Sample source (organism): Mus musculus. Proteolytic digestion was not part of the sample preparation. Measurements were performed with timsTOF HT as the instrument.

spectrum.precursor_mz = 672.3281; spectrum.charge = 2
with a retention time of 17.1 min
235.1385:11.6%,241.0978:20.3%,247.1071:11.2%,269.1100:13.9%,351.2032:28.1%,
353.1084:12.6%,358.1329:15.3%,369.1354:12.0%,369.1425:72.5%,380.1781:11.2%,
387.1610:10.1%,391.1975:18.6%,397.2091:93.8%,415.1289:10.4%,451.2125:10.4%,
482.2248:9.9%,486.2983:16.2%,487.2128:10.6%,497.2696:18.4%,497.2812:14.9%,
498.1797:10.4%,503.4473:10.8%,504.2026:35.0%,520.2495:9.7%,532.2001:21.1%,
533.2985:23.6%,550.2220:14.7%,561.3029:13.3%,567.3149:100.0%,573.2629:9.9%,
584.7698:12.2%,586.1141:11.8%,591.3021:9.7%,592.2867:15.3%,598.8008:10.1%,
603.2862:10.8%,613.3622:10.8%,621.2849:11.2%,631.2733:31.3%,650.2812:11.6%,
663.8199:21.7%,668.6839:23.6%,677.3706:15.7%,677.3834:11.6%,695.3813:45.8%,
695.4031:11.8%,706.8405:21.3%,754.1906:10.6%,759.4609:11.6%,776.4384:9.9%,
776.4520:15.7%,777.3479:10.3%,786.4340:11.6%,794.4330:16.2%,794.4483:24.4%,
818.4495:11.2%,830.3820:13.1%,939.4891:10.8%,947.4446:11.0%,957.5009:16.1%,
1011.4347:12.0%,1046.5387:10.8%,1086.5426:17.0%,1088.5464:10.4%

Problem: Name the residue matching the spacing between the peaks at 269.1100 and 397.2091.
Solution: The peaks are 128.0991 apart, matching lysine (K) with residue mass 128.0950.

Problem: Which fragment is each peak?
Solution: y2 (269.1100) | y3 (397.2091) | y5 (567.3149) | y6 (695.3813) | y7 (794.4483) | y8 (957.5009) | y9 (1086.5426) | b4 (550.2220) | b6 (777.3479) | b8 (947.4446) | y3-NH3 (380.1781) | y6-H2O (677.3706) | y7-H2O (776.4384) | y8-H2O (939.4891) | y10-H2O^2 (598.8008) | b3-H2O (369.1425) | b4-H2O (532.2001) | b5-H2O (631.2733) | b7-H2O (830.3820) | parent-NH3^2 (663.8199) | int. YVQ (391.1975)

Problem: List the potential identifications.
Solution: EQEYVQAVKSY [confident]

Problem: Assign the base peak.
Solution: m/z: 567.3149 | Ion: y5 | Description: the last 5 residues (AVKSY), charge 1+